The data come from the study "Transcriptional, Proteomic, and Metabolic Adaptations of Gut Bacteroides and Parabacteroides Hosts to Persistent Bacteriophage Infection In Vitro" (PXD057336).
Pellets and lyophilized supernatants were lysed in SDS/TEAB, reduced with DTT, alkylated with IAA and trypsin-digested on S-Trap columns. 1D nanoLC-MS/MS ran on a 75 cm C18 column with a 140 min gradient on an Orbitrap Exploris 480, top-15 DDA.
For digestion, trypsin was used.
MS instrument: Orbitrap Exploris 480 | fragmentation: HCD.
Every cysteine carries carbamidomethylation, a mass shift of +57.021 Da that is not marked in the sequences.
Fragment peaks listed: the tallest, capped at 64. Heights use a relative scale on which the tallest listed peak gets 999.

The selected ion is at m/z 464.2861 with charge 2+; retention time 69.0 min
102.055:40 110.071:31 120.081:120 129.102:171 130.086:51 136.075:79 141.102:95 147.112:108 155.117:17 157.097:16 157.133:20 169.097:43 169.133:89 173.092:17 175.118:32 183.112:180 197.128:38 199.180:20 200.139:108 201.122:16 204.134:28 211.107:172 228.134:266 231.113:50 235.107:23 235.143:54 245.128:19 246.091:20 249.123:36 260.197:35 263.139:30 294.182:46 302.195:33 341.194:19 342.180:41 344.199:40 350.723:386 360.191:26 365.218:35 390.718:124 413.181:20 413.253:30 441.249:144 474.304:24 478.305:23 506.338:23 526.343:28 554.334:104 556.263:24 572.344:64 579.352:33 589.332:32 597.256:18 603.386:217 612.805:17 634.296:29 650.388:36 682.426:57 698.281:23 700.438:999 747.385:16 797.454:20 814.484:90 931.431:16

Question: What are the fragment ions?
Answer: [(147.112, "y1"), (260.197, "y2"), (506.338, "y4"), (603.386, "y5"), (302.195, "y5^2+"), (700.438, "y6"), (350.723, "y6^2+"), (814.484, "y7"), (228.134, "b2"), (129.102, "y1-18"), (130.086, "y1-17"), (797.454, "y7-17"), (211.107, "b2-17"), (200.139, "a2"), (245.128, "int. PF"), (342.180, "int. PPF"), (344.199, "int. PFV"), (441.249, "int. PPFV"), (554.334, "int. PPFVI"), (120.081, "F immonium")]

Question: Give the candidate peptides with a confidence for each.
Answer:
* INPPFVIK | 99%

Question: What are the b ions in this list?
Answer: b2.

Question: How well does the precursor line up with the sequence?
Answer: Compared with the calculated m/z (464.2867), the error amounts to -1.4 ppm.